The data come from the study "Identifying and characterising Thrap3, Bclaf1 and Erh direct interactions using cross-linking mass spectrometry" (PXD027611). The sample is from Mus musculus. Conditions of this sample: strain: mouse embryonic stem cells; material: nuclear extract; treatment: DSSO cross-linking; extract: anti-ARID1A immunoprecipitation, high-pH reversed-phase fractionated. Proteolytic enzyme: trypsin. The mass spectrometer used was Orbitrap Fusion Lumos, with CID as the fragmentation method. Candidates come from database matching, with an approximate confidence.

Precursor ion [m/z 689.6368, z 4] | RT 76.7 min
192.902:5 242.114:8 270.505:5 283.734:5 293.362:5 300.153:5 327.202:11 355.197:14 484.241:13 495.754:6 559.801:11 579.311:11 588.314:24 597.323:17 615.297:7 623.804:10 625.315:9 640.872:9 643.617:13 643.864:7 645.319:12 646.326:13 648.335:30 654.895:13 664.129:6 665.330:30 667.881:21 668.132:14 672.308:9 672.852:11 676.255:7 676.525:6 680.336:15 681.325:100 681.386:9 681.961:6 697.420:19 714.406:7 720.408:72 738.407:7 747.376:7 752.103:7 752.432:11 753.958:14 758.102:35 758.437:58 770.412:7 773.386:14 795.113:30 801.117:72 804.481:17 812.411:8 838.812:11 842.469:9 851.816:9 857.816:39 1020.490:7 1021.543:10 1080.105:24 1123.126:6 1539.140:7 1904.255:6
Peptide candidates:
  SPGLELPVMSHTILLVQPTKRPEGR (fairly confident, 90%)
Mods: none
Molecular formula: C122H207N35O35S
Calculated monoisotopic mass: 2754.5215 Da
Mass error: -1.2 ppm
Matched intensity: 52%
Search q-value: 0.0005
Protein match: Enhancer of rudimentary homolog (Erh, G3UW85)
Position in protein: 12-36
Residues whose order the peaks leave open: P7-H11, L15-R25
Annotated peaks: 242.11 (b3), 300.15 (int(GLE)), 327.20 (a4), 355.20 (b4), 484.24 (b5), 579.31 (b6-H2O), 597.32 (b6), 625.32 (b12 2+), 640.87 (y11 2+), 643.62 (y23 4+), 643.86 (y23 4+ isotope), 667.88 (y24 4+), 668.13 (y24 4+ isotope), 672.85 (b13-H2O 2+), 697.42 (y12 2+), 720.41 (y19 3+), 753.96 (y13 2+), 758.10 (y20 3+), 758.44 (y20 3+ isotope), 801.12 (y21 3+), 804.48 (y14 2+), 838.81 (y22 3+), 857.82 (y23 3+), 1080.11 (y19 2+)